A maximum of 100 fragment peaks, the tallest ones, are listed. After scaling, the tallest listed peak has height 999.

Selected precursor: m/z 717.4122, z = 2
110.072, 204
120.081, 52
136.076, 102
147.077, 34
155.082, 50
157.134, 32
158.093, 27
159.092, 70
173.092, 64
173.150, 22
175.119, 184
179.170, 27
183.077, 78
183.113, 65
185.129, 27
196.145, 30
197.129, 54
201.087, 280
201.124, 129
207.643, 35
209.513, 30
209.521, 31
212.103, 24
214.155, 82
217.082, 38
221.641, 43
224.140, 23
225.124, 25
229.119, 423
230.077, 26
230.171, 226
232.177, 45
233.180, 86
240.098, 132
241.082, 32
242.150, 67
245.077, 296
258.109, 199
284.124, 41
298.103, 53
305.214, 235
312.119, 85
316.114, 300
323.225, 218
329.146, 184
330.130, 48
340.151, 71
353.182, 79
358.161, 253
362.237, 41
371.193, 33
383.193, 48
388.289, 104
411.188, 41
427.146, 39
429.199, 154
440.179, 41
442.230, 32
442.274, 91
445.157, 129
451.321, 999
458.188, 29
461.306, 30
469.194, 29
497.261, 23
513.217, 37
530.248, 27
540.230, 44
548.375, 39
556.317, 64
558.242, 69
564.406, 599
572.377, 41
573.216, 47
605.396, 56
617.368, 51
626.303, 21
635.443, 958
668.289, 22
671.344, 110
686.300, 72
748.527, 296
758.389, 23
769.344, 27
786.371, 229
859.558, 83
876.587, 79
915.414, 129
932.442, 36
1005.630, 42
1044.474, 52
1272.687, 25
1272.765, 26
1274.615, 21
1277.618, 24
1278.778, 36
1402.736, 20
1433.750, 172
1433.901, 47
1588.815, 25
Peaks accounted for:
internal LA-CO	157.13
internal EA-CO	173.09
internal EA-H2O	183.08
internal LA	185.13
internal EA	201.09
a2	201.12
internal QL-CO	214.16
internal DE-CO	217.08
b2	229.12
internal EQ-H2O	240.10
internal QL	242.15
internal DE	245.08
internal EQ	258.11
internal DEA-H2O	298.10
intact tag	305.21
internal EAE-H2O	312.12
internal DEA	316.11
internal AEQ	329.15
internal EAE	330.13
b3-H2O	340.15
internal EQL-H2O	353.18
b3	358.16
internal EQL	371.19
b4-H2O	411.19
b4	429.20
internal AEQL	442.23
internal DEAE	445.16
y1	451.32
internal EAEQ	458.19
a5	530.25
b5-H2O	540.23
b5	558.24
y2	564.41
y3	635.44
b6-H2O	668.29
b6	686.30
y4	748.53
y5-NH3	859.56
y5	876.59
y6	1005.63
Candidates, best first:
#1 LDEAEQLALK(+304.21) (50%)
#2 LDEAEQIALK(+304.21) (50%)
Precursor neutral mass: 1432.810 Da

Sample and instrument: Sample species: Homo sapiens. Enzyme: trypsin. Instrument | Q Exactive HF-X. Note that fragments of known charge are reported as if singly charged.